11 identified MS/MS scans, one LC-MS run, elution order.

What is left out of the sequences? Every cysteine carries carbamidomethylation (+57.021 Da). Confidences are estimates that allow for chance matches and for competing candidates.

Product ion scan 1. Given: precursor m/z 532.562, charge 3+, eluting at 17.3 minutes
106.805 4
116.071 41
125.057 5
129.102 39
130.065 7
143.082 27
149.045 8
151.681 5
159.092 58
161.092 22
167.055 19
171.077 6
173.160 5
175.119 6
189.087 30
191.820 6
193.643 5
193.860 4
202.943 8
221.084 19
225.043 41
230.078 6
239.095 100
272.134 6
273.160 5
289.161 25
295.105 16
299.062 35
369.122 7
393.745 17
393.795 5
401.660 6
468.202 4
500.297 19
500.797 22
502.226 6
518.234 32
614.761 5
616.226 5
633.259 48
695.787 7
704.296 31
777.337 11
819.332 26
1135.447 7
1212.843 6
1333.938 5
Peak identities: immonium W at 159.092, a2 at 161.092, b2-H2O at 171.077, y1 at 175.119, b2 at 189.087, y2-NH3 at 272.134, y2 at 289.161, y6-NH3^2 at 401.660, y4 at 518.234, y5-NH3 at 616.226, y5 at 633.259, y12-NH3^2 at 695.787, y12^2 at 704.296, b8 at 777.337, y6 at 819.332, y9 at 1135.447
Sequence: STGSKNDSWDNN[+0.9840]NR
Reliability: 85%
Could also be: STGSKNDSWDN[+0.9840]NNR 10%
Mods: deamidation on N12 | Chemical formula: C62H94N22O28 | Monoisotopic mass: 1594.6608 Da | Backbone bonds with an ion: 7 of 13 | Neutral mass: 1594.664 Da

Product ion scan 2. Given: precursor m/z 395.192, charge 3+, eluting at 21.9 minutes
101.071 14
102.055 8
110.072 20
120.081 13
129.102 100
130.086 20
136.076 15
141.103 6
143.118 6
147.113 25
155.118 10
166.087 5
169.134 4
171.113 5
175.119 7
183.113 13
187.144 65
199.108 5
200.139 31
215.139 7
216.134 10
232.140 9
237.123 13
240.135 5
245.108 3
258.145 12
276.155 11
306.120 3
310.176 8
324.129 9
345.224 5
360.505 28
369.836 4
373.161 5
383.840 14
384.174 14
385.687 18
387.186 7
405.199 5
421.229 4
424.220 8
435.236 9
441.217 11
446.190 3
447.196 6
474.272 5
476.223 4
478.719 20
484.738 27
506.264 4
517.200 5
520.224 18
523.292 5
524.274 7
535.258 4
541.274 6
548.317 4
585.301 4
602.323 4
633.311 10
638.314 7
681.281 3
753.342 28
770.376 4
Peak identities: immonium E at 102.055, immonium H at 110.072, y1-H2O at 129.102, y1-NH3 at 130.086, y1 at 147.113, a2 at 200.139, y2-H2O at 258.145, y2 at 276.155, int. GEH-H2O at 306.120, int. GEH at 324.129, y6^2 at 385.687, y3-H2O at 387.186, y3 at 405.199, y8^2 at 478.719, y4 at 520.224, y9^2 at 535.258, y5 at 633.311, y6-NH3 at 753.342, y6 at 770.376
Sequence: NLGEHIDEEK
Reliability: 99%
Mods: none | Chemical formula: C49H78N14O20 | Monoisotopic mass: 1182.5517 Da | Backbone bonds with an ion: 8 of 9 | Neutral mass: 1182.554 Da

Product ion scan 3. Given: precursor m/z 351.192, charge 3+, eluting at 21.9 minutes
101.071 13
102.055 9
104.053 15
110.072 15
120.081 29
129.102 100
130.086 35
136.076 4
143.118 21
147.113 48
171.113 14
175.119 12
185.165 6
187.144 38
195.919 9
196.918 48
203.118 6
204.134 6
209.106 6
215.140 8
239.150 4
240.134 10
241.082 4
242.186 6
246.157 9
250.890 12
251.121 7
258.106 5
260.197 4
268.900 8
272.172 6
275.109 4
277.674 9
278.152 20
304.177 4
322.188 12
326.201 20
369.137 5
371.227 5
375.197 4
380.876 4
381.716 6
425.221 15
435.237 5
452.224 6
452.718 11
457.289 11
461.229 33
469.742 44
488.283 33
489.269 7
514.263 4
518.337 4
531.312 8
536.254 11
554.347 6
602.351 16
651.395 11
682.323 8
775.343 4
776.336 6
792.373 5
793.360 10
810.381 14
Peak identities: immonium Q at 101.071, immonium E at 102.055, immonium M at 104.053, immonium F at 120.081, y1-H2O at 129.102, y1-NH3 at 130.086, y1 at 147.113, b2 at 242.186, y2 at 278.152, y3 at 425.221, y7-NH3^2 at 461.229, y7^2 at 469.742, int. KQEQ at 514.263, y4-NH3 at 536.254, y5 at 682.323, y6-H2O at 792.373, y6-NH3 at 793.360, y6 at 810.381
Sequence: IKQEQFMK
Reliability: 99%
Mods: none | Chemical formula: C47H78N12O13S | Monoisotopic mass: 1050.5532 Da | Backbone bonds with an ion: 6 of 7 | Neutral mass: 1050.554 Da

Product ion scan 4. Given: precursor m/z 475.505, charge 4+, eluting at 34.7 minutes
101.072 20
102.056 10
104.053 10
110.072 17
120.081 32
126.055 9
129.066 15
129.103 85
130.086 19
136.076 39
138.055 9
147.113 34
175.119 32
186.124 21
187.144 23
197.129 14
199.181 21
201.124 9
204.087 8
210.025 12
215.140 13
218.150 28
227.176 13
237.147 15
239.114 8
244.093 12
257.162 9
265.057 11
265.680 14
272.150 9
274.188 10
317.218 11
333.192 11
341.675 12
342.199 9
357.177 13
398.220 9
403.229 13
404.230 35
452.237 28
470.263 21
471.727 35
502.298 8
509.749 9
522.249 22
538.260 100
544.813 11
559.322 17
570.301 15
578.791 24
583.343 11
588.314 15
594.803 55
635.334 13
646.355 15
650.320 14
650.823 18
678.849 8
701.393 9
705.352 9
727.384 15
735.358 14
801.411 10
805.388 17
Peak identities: immonium E at 102.056, immonium M at 104.053, immonium H at 110.072, immonium F at 120.081, y1-H2O at 129.103, y1-NH3 at 130.086, y1 at 147.113, y2-NH3 at 201.124, y2 at 218.150, b5^2 at 272.150, y3 at 317.218, int. GKF at 333.192, b9-H2O^2 at 470.263, y8^2 at 471.727, y9^2 at 522.249, y10^2 at 578.791, y11^2 at 635.334, y12^2 at 678.849, y13^2 at 727.384, y7 at 805.388
Sequence: [+42.0106]-AGKFPSLLTHNENMVAK
Reliability: 90%
Could also be: LLQDLQLGDEEDARKR 5%
Mods: acetylation on the N-terminus | Chemical formula: C84H135N23O25S | Monoisotopic mass: 1897.9720 Da | Backbone bonds with an ion: 10 of 16 | Neutral mass: 1897.991 Da

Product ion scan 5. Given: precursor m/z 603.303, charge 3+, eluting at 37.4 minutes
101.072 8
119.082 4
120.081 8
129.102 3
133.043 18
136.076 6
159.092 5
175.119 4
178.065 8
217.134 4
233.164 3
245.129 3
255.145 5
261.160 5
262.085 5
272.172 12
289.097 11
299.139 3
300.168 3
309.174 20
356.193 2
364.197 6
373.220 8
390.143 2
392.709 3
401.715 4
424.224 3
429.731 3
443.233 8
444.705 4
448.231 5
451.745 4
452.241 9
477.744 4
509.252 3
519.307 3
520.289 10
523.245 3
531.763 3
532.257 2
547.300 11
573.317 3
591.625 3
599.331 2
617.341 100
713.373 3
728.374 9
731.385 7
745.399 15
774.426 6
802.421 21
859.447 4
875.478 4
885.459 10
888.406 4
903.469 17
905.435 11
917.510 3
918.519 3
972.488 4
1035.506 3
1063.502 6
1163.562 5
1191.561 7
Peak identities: immonium Q at 101.072, immonium F at 120.081, immonium C(cam) at 133.043, y1 at 175.119, int. PF-CO at 217.134, int. PF at 245.129, y2-NH3 at 255.145, int. TC at 262.085, y2 at 272.172, int. CQ at 289.097, y5-H2O^2 at 300.168, y5^2 at 309.174, y3-NH3 at 356.193, y6-H2O^2 at 364.197, y3 at 373.220, int. TCQ at 390.143, b8-H2O^2 at 392.709, b8^2 at 401.715, b9-H2O^2 at 443.233, y7-NH3^2 at 444.705, b4 at 448.231, b9^2 at 452.241, a5 at 519.307, y4 at 520.289, b10-H2O^2 at 523.245, b10^2 at 532.257, b5 at 547.300, y5-H2O at 599.331, y5 at 617.341, b7-H2O at 713.373, y6-NH3 at 728.374, b7 at 731.385, y6 at 745.399, a8 at 774.426, b8 at 802.421, a9 at 875.478, b9-H2O at 885.459, y7-NH3 at 888.406, b9 at 903.469, y7 at 905.435, a10 at 1035.506, b10 at 1063.502, a11 at 1163.562, b11 at 1191.561
Sequence: SGFRVPSATCQPFTPR
Reliability: 99%
Mods: only the fixed ones | Chemical formula: C79H122N24O23S | Monoisotopic mass: 1806.8835 Da | Backbone bonds with an ion: 11 of 15 | Neutral mass: 1806.887 Da

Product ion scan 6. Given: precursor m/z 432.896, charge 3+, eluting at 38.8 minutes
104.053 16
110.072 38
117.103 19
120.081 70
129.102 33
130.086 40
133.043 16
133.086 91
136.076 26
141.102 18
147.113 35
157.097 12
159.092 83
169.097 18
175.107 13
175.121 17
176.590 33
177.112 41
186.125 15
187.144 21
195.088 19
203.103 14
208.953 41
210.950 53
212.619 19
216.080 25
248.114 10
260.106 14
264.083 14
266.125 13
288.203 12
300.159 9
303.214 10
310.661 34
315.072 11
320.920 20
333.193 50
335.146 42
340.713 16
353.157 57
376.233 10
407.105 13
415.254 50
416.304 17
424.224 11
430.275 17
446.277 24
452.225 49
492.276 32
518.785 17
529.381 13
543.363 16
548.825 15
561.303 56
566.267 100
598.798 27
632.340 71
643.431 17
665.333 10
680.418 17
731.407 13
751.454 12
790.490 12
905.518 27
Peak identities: immonium H at 110.072, y1-H2O at 129.102, y1-NH3 at 130.086, y1 at 147.113, immonium W at 159.092, b2 at 195.088, b3-H2O at 248.114, b3 at 266.125, y2 at 333.193, b4-H2O at 335.146, b4 at 353.157, y3 at 446.277, b5 at 452.225, y4 at 561.303, b6 at 566.267, y5 at 632.340, b7 at 665.333, y6 at 731.407
Sequence: HGASVNVADLWK
Reliability: 99%
Mods: none | Chemical formula: C58H89N17O17 | Monoisotopic mass: 1295.6622 Da | Backbone bonds with an ion: 10 of 11 | Neutral mass: 1295.666 Da

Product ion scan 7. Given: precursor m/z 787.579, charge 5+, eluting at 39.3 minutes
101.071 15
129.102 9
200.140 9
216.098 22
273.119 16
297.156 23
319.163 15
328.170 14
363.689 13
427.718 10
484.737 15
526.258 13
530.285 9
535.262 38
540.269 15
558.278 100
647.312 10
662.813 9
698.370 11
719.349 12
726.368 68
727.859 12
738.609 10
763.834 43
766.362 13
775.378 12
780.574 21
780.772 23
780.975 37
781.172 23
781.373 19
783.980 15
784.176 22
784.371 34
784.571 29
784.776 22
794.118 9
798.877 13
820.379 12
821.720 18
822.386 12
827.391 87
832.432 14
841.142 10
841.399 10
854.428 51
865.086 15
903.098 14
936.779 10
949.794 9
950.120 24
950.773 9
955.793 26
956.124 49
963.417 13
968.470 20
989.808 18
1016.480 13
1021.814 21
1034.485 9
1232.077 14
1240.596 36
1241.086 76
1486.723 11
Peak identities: immonium Q at 101.071, y1-H2O at 129.102, int. NT at 216.098, int. NTG at 273.119, int. PAQ at 297.156, b6-H2O^2 at 319.163, b6^2 at 328.170, b7^2 at 363.689, b8^2 at 427.718, b9^2 at 484.737, b10-H2O^2 at 526.258, a5 at 530.285, b10^2 at 535.262, b5-H2O at 540.269, b5 at 558.278, y7 at 647.312, b13-NH3^2 at 662.813, a7 at 698.370, b14-NH3^2 at 719.349, b7 at 726.368, b14^2 at 727.859, y15^2 at 763.834, precursor-H2O^5 at 783.980, precursor-NH3^5 at 784.176, precursor-NH3^5 isotope at 784.371, precursor-NH3^5 2nd isotope at 784.571, precursor-NH3^5 3rd isotope at 784.776, y16^2 at 820.379, y23^3 at 827.391, b8 at 854.428, y24^3 at 865.086, y25^3 at 903.098, y26^3 at 936.779, y27^3 at 955.793, y27^3 isotope at 956.124, y10 at 963.417, b9 at 968.470, y19^2 at 1034.485, y23-NH3^2 at 1232.077, y23^2 at 1240.596
Sequence: RGWGTPAQNTGTNLPSVEWNKLPSNQHSNDSANGNGK
Reliability: 90%
Mods: none | Chemical formula: C165H253N55O58 | Monoisotopic mass: 3932.8539 Da | Backbone bonds with an ion: 15 of 36 | Neutral mass: 3932.859 Da

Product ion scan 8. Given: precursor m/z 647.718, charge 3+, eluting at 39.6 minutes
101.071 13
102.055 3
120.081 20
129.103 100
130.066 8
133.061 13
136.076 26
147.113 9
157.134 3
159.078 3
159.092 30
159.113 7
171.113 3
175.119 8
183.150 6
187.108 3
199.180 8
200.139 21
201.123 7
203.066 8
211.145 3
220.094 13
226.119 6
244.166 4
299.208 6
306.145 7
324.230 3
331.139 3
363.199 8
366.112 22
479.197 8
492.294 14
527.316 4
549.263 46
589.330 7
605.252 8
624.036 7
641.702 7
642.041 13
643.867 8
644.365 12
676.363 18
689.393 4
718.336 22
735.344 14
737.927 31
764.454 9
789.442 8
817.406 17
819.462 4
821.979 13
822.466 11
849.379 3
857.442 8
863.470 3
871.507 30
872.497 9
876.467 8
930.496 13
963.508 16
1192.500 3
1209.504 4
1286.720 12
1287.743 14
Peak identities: immonium E at 102.055, y1-H2O at 129.103, y2-NH3^2 at 130.066, y1 at 147.113, b2 at 200.139, b3 at 299.208, int. PLL at 324.230, b5 at 527.316, y5 at 589.330, y17^3 at 624.036, precursor-H2O^3 at 641.702, precursor-NH3^3 at 642.041, y12^2 at 643.867, y12^2 isotope at 644.365, y6 at 676.363, y14^2 at 764.454, y7 at 789.442, y15^2 at 821.979, y16^2 at 871.507, y8 at 876.467, y9 at 963.508, y12 at 1286.720
Sequence: AKVDLKPLLSSLSANKEK
Reliability: 99%
Mods: none | Chemical formula: C86H153N23O27 | Monoisotopic mass: 1940.1306 Da | Backbone bonds with an ion: 12 of 17 | Neutral mass: 1940.132 Da

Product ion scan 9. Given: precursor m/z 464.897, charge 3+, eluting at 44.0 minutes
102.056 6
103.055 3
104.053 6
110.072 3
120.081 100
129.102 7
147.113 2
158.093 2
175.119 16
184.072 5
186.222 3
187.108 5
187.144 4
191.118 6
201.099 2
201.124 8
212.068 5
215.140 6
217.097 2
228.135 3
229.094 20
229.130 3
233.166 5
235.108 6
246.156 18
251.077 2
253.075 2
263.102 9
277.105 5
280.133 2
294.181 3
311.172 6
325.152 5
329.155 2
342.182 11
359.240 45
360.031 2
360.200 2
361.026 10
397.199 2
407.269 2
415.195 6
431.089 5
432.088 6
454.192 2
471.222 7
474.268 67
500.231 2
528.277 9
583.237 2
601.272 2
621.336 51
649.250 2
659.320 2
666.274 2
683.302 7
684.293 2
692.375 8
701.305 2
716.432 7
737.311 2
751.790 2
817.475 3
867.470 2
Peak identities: immonium E at 102.056, immonium F at 120.081, y1-NH3 at 158.093, y1 at 175.119, a2 at 201.099, b2-NH3 at 212.068, int. NL at 228.135, b2 at 229.094, y2-NH3 at 229.130, int. FD-CO at 235.108, y2 at 246.156, int. FD at 263.102, y5^2 at 311.172, b3-NH3 at 325.152, y3 at 359.240, b4-NH3 at 454.192, b4 at 471.222, y4 at 474.268, b5-NH3 at 583.237, y5 at 621.336, b6-H2O at 683.302, y6 at 692.375, b6 at 701.305
Sequence: NNLEETAFDIAR
Reliability: 99%
Mods: none | Chemical formula: C59H93N17O22 | Monoisotopic mass: 1391.6681 Da | Backbone bonds with an ion: 8 of 11 | Neutral mass: 1391.669 Da

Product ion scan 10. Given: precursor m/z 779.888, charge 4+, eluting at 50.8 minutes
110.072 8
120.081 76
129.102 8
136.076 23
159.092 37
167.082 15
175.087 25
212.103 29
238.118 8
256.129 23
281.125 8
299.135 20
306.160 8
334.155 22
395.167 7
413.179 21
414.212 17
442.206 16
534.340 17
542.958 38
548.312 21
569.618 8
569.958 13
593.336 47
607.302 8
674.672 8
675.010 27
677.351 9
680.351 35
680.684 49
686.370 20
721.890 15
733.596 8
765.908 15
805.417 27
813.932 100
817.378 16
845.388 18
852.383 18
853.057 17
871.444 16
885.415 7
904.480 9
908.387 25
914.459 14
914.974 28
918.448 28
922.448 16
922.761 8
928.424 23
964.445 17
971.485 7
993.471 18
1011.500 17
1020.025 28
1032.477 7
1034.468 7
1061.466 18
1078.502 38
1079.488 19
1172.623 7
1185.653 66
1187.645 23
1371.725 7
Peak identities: immonium F at 120.081, y1-H2O at 129.102, immonium W at 159.092, int. NP at 212.103, int. PSA-H2O at 238.118, int. PSA at 256.129, int. PNS-H2O at 281.125, int. PNS at 299.135, int. NPNS at 413.179, int. PSAW at 442.206, y15^3 at 542.958, y5 at 548.312, y11^2 at 593.336, y6 at 677.351, y19^3 at 680.351, y19^3 isotope at 680.684, y12^2 at 686.370, y13^2 at 721.890, y7 at 805.417, y15^2 at 813.932, b9 at 817.378, y8 at 904.480, y17^2 at 914.459, b10 at 964.445, y18^2 at 971.485, y19-NH3^2 at 1011.500, y19^2 at 1020.025, b11-NH3 at 1061.466, b11 at 1078.502, y11 at 1185.653, y12 at 1371.725
Sequence: IGPGSGFSNFNPNSNPSAWPALVQEGTSRK
Reliability: 90%
Mods: none | Chemical formula: C137H206N40O44 | Monoisotopic mass: 3115.5112 Da | Backbone bonds with an ion: 13 of 29 | Neutral mass: 3115.523 Da

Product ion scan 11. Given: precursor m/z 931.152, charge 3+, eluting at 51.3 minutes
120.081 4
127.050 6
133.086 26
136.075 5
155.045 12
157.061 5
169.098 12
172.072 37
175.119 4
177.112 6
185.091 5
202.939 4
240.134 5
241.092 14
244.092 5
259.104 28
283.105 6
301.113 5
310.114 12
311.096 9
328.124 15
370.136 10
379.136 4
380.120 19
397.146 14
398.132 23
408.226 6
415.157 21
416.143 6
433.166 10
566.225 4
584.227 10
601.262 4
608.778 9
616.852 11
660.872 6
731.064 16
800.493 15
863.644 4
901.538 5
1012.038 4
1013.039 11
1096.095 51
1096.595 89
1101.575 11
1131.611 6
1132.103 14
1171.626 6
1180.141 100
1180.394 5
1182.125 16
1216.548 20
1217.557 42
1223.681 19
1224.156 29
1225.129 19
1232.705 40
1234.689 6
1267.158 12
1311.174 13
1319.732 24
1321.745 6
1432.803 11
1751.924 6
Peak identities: immonium F at 120.081, b2-NH3 at 155.045, int. PA at 169.098, b2 at 172.072, int. SP at 185.091, int. APA at 240.134, b3-H2O at 241.092, b3 at 259.104, b4-H2O at 328.124, int. PAPAA at 408.226, b5-H2O at 415.157, b5-NH3 at 416.143, b5 at 433.166, b7-NH3 at 584.227, b7 at 601.262, y11^2 at 616.852, y7 at 800.493, y8 at 901.538, y19^2 at 1012.038, y21^2 at 1096.095, y21^2 isotope at 1096.595, y22^2 at 1131.611, y22^2 isotope at 1132.103, y23-NH3^2 at 1171.626, y23^2 at 1180.141, y11 at 1232.705, y25^2 at 1267.158, y12 at 1319.732, y13 at 1432.803, y16 at 1751.924
Sequence: GNSSSPAPAASITSMLSPSFTPTSVIRK
Reliability: 90%
Mods: none | Chemical formula: C120H199N33O41S | Monoisotopic mass: 2790.4222 Da | Backbone bonds with an ion: 12 of 27 | Neutral mass: 2790.434 Da

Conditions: Origin (species): Homo sapiens. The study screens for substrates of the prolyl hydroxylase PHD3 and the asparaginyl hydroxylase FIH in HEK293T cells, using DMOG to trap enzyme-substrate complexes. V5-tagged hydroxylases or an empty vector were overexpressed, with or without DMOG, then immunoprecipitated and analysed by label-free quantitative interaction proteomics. Recorded for this sample: strain: HEK293T; medium: DMEM with 10% fetal calf serum and 2 mM glutamine; method: Q Exactive, HCD, label-free. The peptides come from proteins digested with trypsin. How were the ions fragmented? By HCD.